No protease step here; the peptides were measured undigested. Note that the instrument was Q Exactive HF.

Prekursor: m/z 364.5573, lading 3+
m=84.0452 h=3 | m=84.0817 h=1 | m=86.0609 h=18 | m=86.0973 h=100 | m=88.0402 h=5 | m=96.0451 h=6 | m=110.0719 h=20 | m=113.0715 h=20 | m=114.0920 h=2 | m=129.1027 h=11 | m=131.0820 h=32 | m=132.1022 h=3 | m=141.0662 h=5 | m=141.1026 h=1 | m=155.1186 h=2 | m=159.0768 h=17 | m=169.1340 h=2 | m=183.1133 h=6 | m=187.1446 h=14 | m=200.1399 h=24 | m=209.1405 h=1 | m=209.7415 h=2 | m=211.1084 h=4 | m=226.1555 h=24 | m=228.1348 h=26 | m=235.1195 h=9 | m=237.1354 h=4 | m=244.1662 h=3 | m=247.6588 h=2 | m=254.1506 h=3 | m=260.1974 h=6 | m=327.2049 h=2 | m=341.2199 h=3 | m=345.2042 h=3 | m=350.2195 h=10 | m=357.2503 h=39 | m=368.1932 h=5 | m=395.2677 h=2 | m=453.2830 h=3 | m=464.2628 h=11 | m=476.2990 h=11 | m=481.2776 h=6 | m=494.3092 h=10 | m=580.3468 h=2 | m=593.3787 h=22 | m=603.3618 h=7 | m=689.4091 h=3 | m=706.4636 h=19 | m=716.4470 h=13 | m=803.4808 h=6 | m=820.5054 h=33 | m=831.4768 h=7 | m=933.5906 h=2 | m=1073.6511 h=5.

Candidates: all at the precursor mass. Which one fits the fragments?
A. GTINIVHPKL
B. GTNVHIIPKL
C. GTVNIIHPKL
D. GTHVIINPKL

A, GTINIVHPKL. Matching b and y ions: 10 for A, 5 for B, 7 for C and 5 for D.

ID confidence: 0.99
Annotated peaks:
imm(L/I) 86.10
y3 357.25
y7 820.51
a2 131.08
internal IN 228.13
internal IN-CO 200.14
internal PK 226.16
y5 593.38
imm(H) 110.07
y6 706.46
b2 159.08
y4-H2O 476.30
internal NIVH 464.26
y4 494.31
internal IVH 350.22
internal HP 235.12
y2 260.20
y7-NH3 803.48
b5-H2O 481.28
b4-H2O 368.19
b2-H2O 141.07
internal VH 237.14
b3-H2O 254.15
internal INI 341.22
y1 132.10
a3 244.17
y4^2 247.66
b6-H2O 580.35
internal NIV 327.20
y1-H2O 114.09
y8 933.59
imm(K-NH3) 84.08
internal VH-CO 209.14